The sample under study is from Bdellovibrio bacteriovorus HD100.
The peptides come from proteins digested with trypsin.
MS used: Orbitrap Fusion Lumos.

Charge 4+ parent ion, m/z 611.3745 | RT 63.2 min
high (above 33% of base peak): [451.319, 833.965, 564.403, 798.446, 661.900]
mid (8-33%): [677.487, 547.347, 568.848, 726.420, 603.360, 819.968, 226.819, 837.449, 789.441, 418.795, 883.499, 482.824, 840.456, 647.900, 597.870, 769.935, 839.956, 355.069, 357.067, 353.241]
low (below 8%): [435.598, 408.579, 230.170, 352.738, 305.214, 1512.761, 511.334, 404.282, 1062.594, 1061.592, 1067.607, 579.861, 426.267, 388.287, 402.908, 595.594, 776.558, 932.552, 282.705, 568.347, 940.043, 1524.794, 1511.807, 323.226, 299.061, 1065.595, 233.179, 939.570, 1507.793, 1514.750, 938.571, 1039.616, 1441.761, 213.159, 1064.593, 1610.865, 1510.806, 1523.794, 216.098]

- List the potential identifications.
  (tmtpro)-VK(tmtpro)QGDSVESGAVLIK(tmtpro)
How sure: 0.99

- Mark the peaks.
  213.159: int VL, 216.098: int SGA, 282.705: y2^2, 305.214: tag ion, 404.282: b1, 418.795: b2^2, 451.319: y1, 482.824: b3^2, 511.334: b4^2, 564.403: y2, 568.848: b5^2, 603.360: b6-18^2, 661.900: b7^2, 677.487: y3, 726.420: b8^2, 769.935: b9^2, 776.558: y4, 789.441: b10-18^2, 798.446: b10^2, 833.965: b11^2, 883.499: b12^2, 940.043: b13^2

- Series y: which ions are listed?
  y1, y2, y3 and y4.

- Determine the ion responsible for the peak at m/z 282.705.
  The signal at m/z 282.705 corresponds to y2^2, namely the last 2 residues (IK), charge 2+.

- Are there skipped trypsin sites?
  The count is 1, after K2.